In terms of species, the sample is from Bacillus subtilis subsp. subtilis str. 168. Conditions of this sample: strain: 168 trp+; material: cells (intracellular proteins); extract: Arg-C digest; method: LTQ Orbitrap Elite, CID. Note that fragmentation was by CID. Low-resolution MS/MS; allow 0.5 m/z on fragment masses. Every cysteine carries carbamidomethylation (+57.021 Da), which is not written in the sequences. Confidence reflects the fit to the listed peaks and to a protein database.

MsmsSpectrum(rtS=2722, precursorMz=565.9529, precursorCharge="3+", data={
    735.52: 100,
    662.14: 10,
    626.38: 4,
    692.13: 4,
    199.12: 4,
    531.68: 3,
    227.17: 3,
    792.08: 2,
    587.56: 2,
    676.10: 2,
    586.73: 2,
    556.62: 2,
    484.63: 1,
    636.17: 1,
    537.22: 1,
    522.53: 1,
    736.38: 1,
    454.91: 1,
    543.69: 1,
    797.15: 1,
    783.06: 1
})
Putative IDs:
1. LISMLDDLEAKYER: fairly high
Mods: none
Molecular formula: C74H122N18O25S
Precursor mass error: -10.6 ppm
Backbone bonds with an ion: 4 of 13
Peak labels: a2 199.12, b2 227.17, y10²⁺ 626.38, y11²⁺ 692.13, y12²⁺ 735.52, y13²⁺ 792.08